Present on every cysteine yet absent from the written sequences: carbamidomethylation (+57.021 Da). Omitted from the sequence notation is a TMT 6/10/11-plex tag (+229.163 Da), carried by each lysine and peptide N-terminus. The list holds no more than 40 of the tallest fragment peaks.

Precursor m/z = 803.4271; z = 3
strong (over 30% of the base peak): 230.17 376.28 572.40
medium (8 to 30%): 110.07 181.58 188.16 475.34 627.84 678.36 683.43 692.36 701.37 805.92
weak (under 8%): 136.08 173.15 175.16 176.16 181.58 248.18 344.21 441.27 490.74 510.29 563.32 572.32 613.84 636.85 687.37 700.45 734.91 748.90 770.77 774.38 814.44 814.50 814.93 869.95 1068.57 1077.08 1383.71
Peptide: PNS[Phospho]KEEEEINQPVK
Estimated probability: 99%
Other contenders: n/a
Modifications: phosphorylation on S3
Chemical formula: C93[13C]12H174N22[15N]3O36P
Monoisotopic mass: 2407.2605 Da
Backbone bonds with an ion: 6 of 13
Neutral mass: 2407.259 Da
Stretches of unproven order: P1-N2, S3-I9
Annotated peaks:
whole tag 230.17
y1 376.28
b2 441.27
y2 475.34
b3-H3PO4 510.29
b6-H3PO4++ 563.32
y3 572.40
b7-H3PO4++ 627.84
y4-NH3 683.43
b8-H3PO4++ 692.36
y4 700.45
b9-H3PO4++ 748.90
prec-H3PO4+++ 770.77
b10-H3PO4++ 805.92
y5 814.50
b11-H3PO4++ 869.95
b8-H3PO4 1383.71

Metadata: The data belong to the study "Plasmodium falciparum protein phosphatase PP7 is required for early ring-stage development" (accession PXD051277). Sample source (organism): Plasmodium falciparum 3D7. Recorded for this sample: strain: 3D7 DiCre PP7-HA:loxP; material: schizonts (saponin-lysed parasite pellet); medium: RPMI 1640 with Albumax II in human erythrocytes; extract: SMOAC phosphopeptide enrichment, basic reversed-phase fractionation; tmt channels: vehicle (DMSO) vs rapamycin-induced PP7 disruption, 5 each; fraction: fraction 4. The digesting enzyme was trypsin. Spectra were acquired by HCD fragmentation; the instrument was Orbitrap Eclipse.